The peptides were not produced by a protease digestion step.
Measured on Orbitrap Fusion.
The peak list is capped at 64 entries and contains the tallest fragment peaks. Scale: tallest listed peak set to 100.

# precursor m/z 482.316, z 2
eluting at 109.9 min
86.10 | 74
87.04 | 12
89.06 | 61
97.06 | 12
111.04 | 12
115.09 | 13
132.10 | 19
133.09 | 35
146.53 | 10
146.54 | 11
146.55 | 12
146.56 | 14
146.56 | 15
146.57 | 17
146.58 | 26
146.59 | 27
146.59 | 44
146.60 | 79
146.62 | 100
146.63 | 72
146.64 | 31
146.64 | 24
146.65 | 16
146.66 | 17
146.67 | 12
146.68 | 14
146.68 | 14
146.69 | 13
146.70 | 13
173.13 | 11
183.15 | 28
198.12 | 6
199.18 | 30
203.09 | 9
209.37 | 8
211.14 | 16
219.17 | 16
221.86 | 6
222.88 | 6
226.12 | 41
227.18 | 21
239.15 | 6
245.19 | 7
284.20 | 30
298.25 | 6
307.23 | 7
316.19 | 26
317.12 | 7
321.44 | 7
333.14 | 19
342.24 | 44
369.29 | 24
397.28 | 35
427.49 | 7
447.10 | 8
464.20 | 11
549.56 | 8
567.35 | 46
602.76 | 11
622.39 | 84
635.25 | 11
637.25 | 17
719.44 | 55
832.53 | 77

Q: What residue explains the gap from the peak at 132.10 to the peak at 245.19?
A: That is a gap of 113.09, so it matches leucine or isoleucine (L/I) (residue mass 113.08).

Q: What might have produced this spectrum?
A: ILGLPQPLL - 99%

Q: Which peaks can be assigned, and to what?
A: 86.10: L/I immonium, 132.10: y1, 199.18: a2, 227.18: b2, 245.19: y2, 284.20: b3, 342.24: y3, 369.29: a4, 397.28: b4, 567.35: y5, 622.39: b6, 719.44: b7, 832.53: b8